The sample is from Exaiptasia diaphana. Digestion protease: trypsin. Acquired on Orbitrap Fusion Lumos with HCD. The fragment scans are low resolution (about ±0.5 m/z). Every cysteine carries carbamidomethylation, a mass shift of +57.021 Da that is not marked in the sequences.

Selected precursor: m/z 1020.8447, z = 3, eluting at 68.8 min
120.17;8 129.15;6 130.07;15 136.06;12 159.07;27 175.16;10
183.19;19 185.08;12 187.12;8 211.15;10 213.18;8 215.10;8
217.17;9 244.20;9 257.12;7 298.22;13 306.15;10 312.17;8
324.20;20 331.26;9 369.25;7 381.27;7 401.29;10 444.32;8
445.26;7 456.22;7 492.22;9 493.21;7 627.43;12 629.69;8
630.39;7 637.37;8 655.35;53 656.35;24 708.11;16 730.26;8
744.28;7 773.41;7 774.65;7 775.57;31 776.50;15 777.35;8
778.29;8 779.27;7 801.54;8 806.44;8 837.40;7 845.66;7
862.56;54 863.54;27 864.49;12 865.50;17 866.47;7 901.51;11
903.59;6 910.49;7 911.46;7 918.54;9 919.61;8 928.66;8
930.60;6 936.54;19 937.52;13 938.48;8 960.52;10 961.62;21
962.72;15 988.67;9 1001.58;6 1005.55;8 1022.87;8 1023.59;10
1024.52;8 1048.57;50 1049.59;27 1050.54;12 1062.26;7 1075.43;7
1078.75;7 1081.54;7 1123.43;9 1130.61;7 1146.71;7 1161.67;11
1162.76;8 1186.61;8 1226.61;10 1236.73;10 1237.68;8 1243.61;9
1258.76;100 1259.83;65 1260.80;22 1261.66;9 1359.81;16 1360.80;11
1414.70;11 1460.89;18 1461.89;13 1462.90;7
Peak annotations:
y(1) +R 175.16
y(3) +VG 331.26
y(4) +I 444.32
y(7) +PSF 775.57
y(8) +S 862.56
y(9) +V 961.62
y(10) +S 1048.57
y(11) +I 1161.67
y(12) +P 1258.76
y(13) +T 1359.81
y(14) +T 1460.89
b(3) +HGE 324.20
b(4)²⁺ +P 211.15
b(5) +A 492.22
b(6) +Y 655.35
b(8) +PL 865.50
b(9) +A 936.54
b(10) +S 1023.59
b(11) +Y 1186.61
b(12) +G 1243.61
b(14) +NG 1414.70
b(14)²⁺ 708.11
y(2)-NH3 215.10
b(3)-H2O 306.15
b(6)-H2O 637.37
b(9)-H2O 918.54
b(10)-H2O 1005.55
b(24)-H2O²⁺ or b(12)-NH3 1226.61
immonium F 120.17
immonium Y 136.06
immonium W 159.07
b(6) isotope 656.35
y(7) isotope 776.50
y(8) isotope 863.54
b(8) isotope 866.47
b(9) isotope 937.52
y(9) isotope 962.72
y(10) isotope 1049.59
y(11) isotope 1162.76
y(12) isotope 1259.83
y(13) isotope 1360.80
y(14) isotope 1461.89
Suggested sequence: HGEPAYPLASYGNGWTTPISVSPSFIVGR - very high
Calculated mass: 3059.5141 Da
Backbone bonds with an ion: 21 of 28
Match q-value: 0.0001
Protein match: Ammonium transporter (A0A913X9H8)